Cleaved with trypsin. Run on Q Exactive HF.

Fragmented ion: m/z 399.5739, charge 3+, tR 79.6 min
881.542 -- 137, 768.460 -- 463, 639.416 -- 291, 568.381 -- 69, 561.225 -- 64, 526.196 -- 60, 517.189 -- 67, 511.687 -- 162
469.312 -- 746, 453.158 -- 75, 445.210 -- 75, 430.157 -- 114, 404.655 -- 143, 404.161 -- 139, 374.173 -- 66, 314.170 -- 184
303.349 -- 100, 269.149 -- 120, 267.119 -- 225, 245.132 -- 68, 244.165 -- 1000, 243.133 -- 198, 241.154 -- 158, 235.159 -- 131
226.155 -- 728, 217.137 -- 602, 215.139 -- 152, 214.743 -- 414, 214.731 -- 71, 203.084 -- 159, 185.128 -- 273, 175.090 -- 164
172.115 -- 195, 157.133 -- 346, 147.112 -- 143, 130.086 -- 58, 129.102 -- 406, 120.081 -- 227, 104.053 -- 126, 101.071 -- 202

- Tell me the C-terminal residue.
  Lysine [K].

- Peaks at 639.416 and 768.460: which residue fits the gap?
  gap=129.044; residue=glutamate (E); residue mass=129.043

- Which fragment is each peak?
  104.053 -> immonium M | 129.102 -> y1-H2O | 130.086 -> y1-NH3 | 147.112 -> y1 | 157.133 -> a2 | 175.090 -> internal AM-CO | 185.128 -> b2 | 203.084 -> internal AM | 215.139 -> internal IE-CO | 217.137 -> internal MI-CO | 226.155 -> y2-H2O | 235.159 -> y4++ | 243.133 -> internal IE | 244.165 -> y2 | 245.132 -> internal MI | 314.170 -> internal IEA | 374.173 -> internal MIE | 445.210 -> internal AMIE | 469.312 -> y4 | 568.381 -> y5 | 639.416 -> y6 | 768.460 -> y7 | 881.542 -> y8

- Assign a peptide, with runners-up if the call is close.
  LAMIEAVPKPK
Assignment confidence: 99%
Alternatives: -

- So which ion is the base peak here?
  m/z 244.165 is assigned as y2, that is, the last 2 residues (PK), charge 1+.